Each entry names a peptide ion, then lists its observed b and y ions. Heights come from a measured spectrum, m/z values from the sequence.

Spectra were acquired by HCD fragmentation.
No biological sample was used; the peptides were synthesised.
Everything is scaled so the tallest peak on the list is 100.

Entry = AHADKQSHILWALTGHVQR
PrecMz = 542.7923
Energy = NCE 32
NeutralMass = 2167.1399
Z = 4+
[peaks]
1) 175.119: 12% <y1>
2) 209.103: 100% <b2>
3) 233.130: 6% <y6+++>
4) 262.135: 5% <b5++>
5) 270.156: 26% <y4++>
6) 280.140: 19% <b3>
7) 298.667: 11% <y5++>
8) 303.178: 25% <y2>
9) 349.191: 30% <y6++>
10) 402.246: 43% <y3>
11) 405.733: 18% <y7++>
12) 438.210: 29% <b8++>
13) 441.251: 6% <y8++>
14) 494.752: 26% <b9++>
15) 534.291: 46% <y9++>
16) 539.305: 27% <y4>
17) 551.294: 11% <b10++>
18) 590.833: 19% <y10++>
19) 596.326: 82% <y5>
20) 630.343: 23% <y16+++>
21) 644.333: 29% <b11++>
22) 647.375: 16% <y11++>
23) 654.022: 62% <y17+++>
24) 679.852: 68% <b12++>
25) 697.374: 87% <y6>
26) 810.458: 43% <y7>
27) 823.450: 7% <y14++>
28) 881.495: 45% <y8>
29) 1067.574: 17% <y9>
END

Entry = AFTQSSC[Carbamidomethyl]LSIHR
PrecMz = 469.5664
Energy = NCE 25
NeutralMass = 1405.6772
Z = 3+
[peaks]
1) 156.593: 1% <y2++>
2) 175.119: 6% <y1>
3) 213.135: 1% <y3++>
4) 219.113: 23% <b2>
5) 256.651: 5% <y4++>
6) 312.178: 13% <y2>
7) 313.193: 3% <y5++>
8) 320.160: 4% <b3>
9) 393.208: 4% <y6++>
10) 425.262: 10% <y3>
11) 436.724: 4% <y7++>
12) 480.240: 32% <y8++>
13) 512.294: 30% <y4>
14) 544.269: 17% <y9++>
15) 594.793: 100% <y10++>
16) 625.378: 11% <y5>
17) 668.327: 8% <y11++>
18) 785.409: 5% <y6>
19) 872.441: 6% <y7>
20) 959.473: 28% <y8>
END

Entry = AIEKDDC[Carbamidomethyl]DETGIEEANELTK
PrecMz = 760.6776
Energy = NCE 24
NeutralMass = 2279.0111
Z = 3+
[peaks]
1) 147.113: 14% <y1>
2) 185.128: 23% <b2>
3) 248.160: 27% <y2>
4) 314.171: 6% <b3>
5) 338.187: 1% <y6++>
6) 361.245: 13% <y3>
7) 402.709: 1% <y7++>
8) 416.679: 1% <b7++>
9) 442.266: 2% <b4>
10) 467.230: 9% <y8++>
11) 474.192: 7% <b8++>
12) 490.287: 9% <y4>
13) 523.772: 10% <y9++>
14) 538.714: 17% <b9++>
15) 552.283: 4% <y10++>
16) 589.237: 19% <b10++>
17) 602.806: 15% <y11++>
18) 604.330: 24% <y5>
19) 617.748: 26% <b11++>
20) 667.328: 1% <y12++>
21) 672.320: 4% <b6>
22) 674.290: 9% <b12++>
23) 675.367: 39% <y6>
24) 738.812: 9% <b13++>
25) 803.333: 3% <b14++>
26) 804.410: 53% <y7>
27) 832.351: 5% <b7>
28) 838.851: 1% <b15++>
29) 895.873: 1% <b16++>
30) 933.452: 100% <y8>
31) 947.378: 10% <b8>
32) 960.394: 4% <b17++>
33) 983.931: 1% <y17++>
34) 1016.936: 1% <b18++>
35) 1046.536: 11% <y9>
36) 1048.452: 6% <y18++>
37) 1067.460: 1% <b19++>
38) 1076.420: 15% <b9>
39) 1103.558: 23% <y10>
40) 1177.468: 11% <b10>
41) 1204.606: 8% <y11>
42) 1234.489: 38% <b11>
43) 1333.648: 1% <y12>
44) 1347.573: 7% <b12>
45) 1476.616: 1% <b13>
END

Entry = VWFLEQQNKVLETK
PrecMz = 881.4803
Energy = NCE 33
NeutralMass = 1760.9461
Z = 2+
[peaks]
1) 147.113: 12% <y1>
2) 248.160: 47% <y2>
3) 286.155: 100% <b2>
4) 377.203: 14% <y3>
5) 433.223: 42% <b3>
6) 490.287: 24% <y4>
7) 546.307: 6% <b4>
8) 587.306: 4% <b9++>
9) 589.356: 12% <y5>
10) 608.830: 10% <y10++>
11) 636.840: 3% <b10++>
12) 665.372: 14% <y11++>
13) 675.350: 8% <b5>
14) 717.451: 7% <y6>
15) 738.906: 29% <y12++>
16) 803.409: 3% <b6>
17) 831.493: 17% <y7>
18) 831.946: 16% <y13++>
19) 931.467: 3% <b7>
20) 959.552: 14% <y8>
21) 1045.510: 2% <b8>
22) 1087.611: 20% <y9>
23) 1173.605: 4% <b9>
24) 1216.653: 38% <y10>
25) 1272.674: 10% <b10>
26) 1329.737: 28% <y11>
27) 1385.758: 5% <b11>
28) 1476.806: 26% <y12>
29) 1514.800: 6% <b12>
END

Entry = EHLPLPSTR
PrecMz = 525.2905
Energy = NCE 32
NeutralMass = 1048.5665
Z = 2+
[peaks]
1) 175.119: 2% <y1>
2) 267.109: 44% <b2>
3) 335.698: 1% <y6++>
4) 380.193: 33% <b3>
5) 392.240: 1% <y7++>
6) 460.251: 8% <y4>
7) 460.769: 1% <y8++>
8) 573.336: 2% <y5>
9) 590.330: 1% <b5>
10) 670.388: 100% <y6>
11) 687.382: 1% <b6>
12) 783.472: 22% <y7>
END

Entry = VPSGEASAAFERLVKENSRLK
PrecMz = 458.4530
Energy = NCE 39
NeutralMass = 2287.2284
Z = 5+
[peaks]
1) 147.113: 99% <y1>
2) 197.128: 38% <b2>
3) 260.197: 30% <y2>
4) 309.190: 14% <y5++>
5) 341.182: 36% <b4>
6) 373.711: 16% <y6++>
7) 416.298: 7% <y3>
8) 437.759: 17% <y7++>
9) 457.940: 13% <y11+++>
10) 470.225: 71% <b5>
11) 487.293: 12% <y8++>
12) 503.330: 30% <y4>
13) 506.963: 33% <y12+++>
14) 530.642: 48% <y13+++>
15) 541.262: 23% <b6>
16) 554.321: 20% <y14+++>
17) 583.332: 8% <y15+++>
18) 617.373: 84% <y5>
19) 621.886: 23% <y10++>
20) 686.407: 57% <y11++>
21) 730.394: 7% <y20+++>
22) 746.416: 91% <y6>
23) 759.941: 85% <y12++>
24) 795.460: 100% <y13++>
25) 830.978: 25% <y14++>
26) 874.494: 60% <y15++>
27) 874.510: 60% <y7>
28) 910.013: 14% <y16++>
29) 973.579: 11% <y8>
30) 1086.663: 9% <y9>
END

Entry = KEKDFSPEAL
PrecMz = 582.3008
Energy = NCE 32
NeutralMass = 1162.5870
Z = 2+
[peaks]
1) 132.102: 77% <y1>
2) 203.139: 93% <y2>
3) 258.145: 10% <b2>
4) 332.182: 3% <y3>
5) 368.187: 4% <b6++>
6) 386.240: 13% <b3>
7) 416.714: 35% <b7++>
8) 429.234: 58% <y4>
9) 481.235: 82% <b8++>
10) 501.267: 14% <b4>
11) 516.266: 12% <y5>
12) 516.753: 83% <b9++>
13) 648.335: 23% <b5>
14) 735.367: 100% <b6>
15) 832.420: 10% <b7>
16) 906.457: 10% <y8>
17) 961.463: 83% <b8>
18) 1032.500: 49% <b9>
19) 1035.499: 11% <y9>
END

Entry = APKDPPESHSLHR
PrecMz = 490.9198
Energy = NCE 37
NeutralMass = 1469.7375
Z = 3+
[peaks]
1) 169.097: 6% <b2>
2) 175.119: 15% <y1>
3) 297.192: 2% <b3>
4) 312.178: 6% <y2>
5) 325.180: 5% <y5++>
6) 368.696: 9% <y6++>
7) 412.219: 7% <b4>
8) 425.262: 7% <y3>
9) 433.217: 4% <y7++>
10) 481.744: 38% <y8++>
11) 509.272: 3% <b5>
12) 512.294: 24% <y4>
13) 530.270: 100% <y9++>
14) 587.784: 3% <y10++>
15) 649.353: 6% <y5>
16) 651.831: 5% <y11++>
17) 736.385: 13% <y6>
18) 822.399: 1% <b8>
19) 865.427: 7% <y7>
20) 962.480: 23% <y8>
21) 1059.533: 8% <y9>
END

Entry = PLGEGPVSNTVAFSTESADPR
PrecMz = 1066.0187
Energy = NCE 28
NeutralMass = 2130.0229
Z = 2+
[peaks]
1) 175.119: 2% <y1>
2) 211.144: 3% <b2>
3) 268.166: 3% <b3>
4) 272.172: 100% <y2>
5) 387.199: 2% <y3>
6) 397.208: 8% <b4>
7) 454.230: 3% <b5>
8) 458.236: 1% <y4>
9) 545.268: 3% <y5>
10) 551.282: 1% <b6>
11) 650.351: 7% <b7>
12) 674.310: 1% <y6>
13) 737.383: 3% <b8>
14) 775.358: 2% <y7>
15) 839.408: 1% <y16++>
16) 851.426: 2% <b9>
17) 862.390: 8% <y8>
18) 867.918: 2% <y17++>
19) 952.473: 2% <b10>
20) 960.950: 4% <y19++>
21) 1009.458: 6% <y9>
22) 1017.492: 1% <y20++>
23) 1051.542: 3% <b11>
24) 1080.496: 11% <y10>
25) 1122.579: 2% <b12>
26) 1179.564: 4% <y11>
27) 1269.647: 2% <b13>
28) 1280.612: 3% <y12>
29) 1394.655: 3% <y13>
30) 1481.687: 7% <y14>
31) 1580.755: 1% <y15>
32) 1586.770: 1% <b16>
33) 1677.808: 2% <y16>
34) 1734.829: 2% <y17>
35) 1859.866: 6% <b19>
END

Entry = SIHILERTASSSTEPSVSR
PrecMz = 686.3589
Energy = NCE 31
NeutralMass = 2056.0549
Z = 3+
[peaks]
1) 175.119: 4% <y1>
2) 262.151: 2% <y2>
3) 273.156: 8% <y5++>
4) 338.182: 51% <b3>
5) 425.251: 1% <b7++>
6) 448.251: 3% <y4>
7) 451.266: 12% <b4>
8) 475.775: 1% <b8++>
9) 511.293: 4% <b9++>
10) 545.304: 45% <y5>
11) 554.809: 4% <b10++>
12) 564.350: 3% <b5>
13) 641.841: 1% <b12++>
14) 674.347: 12% <y6>
15) 682.842: 10% <y13++>
16) 693.393: 1% <b6>
17) 747.363: 17% <y14++>
18) 756.886: 4% <b14++>
19) 775.394: 8% <y7>
20) 803.905: 93% <y15++>
21) 805.413: 8% <b15++>
22) 860.447: 100% <y16++>
23) 862.427: 7% <y8>
24) 928.977: 37% <y17++>
25) 949.458: 6% <y9>
26) 1036.491: 7% <y10>
27) 1107.528: 2% <y11>
28) 1208.575: 1% <y12>
END

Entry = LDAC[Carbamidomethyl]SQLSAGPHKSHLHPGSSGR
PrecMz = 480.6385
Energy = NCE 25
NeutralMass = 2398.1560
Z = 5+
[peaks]
1) 175.119: 1% <y1>
2) 229.118: 9% <b2>
3) 280.643: 10% <y6++>
4) 300.155: 3% <b3>
5) 349.172: 4% <y7++>
6) 388.207: 1% <y11+++>
7) 405.714: 1% <y8++>
8) 406.204: 1% <y4>
9) 433.894: 1% <y12+++>
10) 460.186: 7% <b4>
11) 463.226: 2% <y5>
12) 466.245: 4% <y13+++>
13) 474.244: 3% <y9++>
14) 485.252: 14% <y14+++>
15) 508.931: 28% <y15+++>
16) 517.760: 3% <y10++>
17) 537.941: 100% <y16+++>
18) 547.218: 4% <b5>
19) 560.279: 21% <y6>
20) 575.636: 66% <y17+++>
21) 581.807: 1% <y11++>
22) 618.322: 4% <y18+++>
23) 647.333: 11% <y19+++>
24) 675.277: 12% <b6>
25) 697.338: 2% <y7>
26) 700.677: 3% <y20+++>
27) 727.374: 2% <y14++>
28) 762.893: 1% <y15++>
29) 788.361: 1% <b7>
30) 806.409: 1% <y16++>
END

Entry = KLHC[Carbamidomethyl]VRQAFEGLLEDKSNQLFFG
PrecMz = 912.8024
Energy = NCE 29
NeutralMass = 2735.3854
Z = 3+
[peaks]
1) 223.108: 79% <y2>
2) 242.186: 21% <b2>
3) 370.176: 18% <y3>
4) 379.245: 21% <b3>
5) 497.274: 18% <b8++>
6) 570.808: 24% <b9++>
7) 635.330: 36% <b10++>
8) 638.344: 8% <b5>
9) 663.840: 44% <b11++>
10) 720.382: 100% <b12++>
11) 776.924: 67% <b13++>
12) 841.446: 55% <b14++>
13) 898.959: 63% <b15++>
14) 963.007: 20% <b16++>
15) 1006.523: 10% <b17++>
16) 1055.516: 10% <y9>
17) 1063.544: 21% <b18++>
18) 1127.573: 26% <b19++>
19) 1184.115: 46% <b20++>
20) 1257.650: 29% <b21++>
END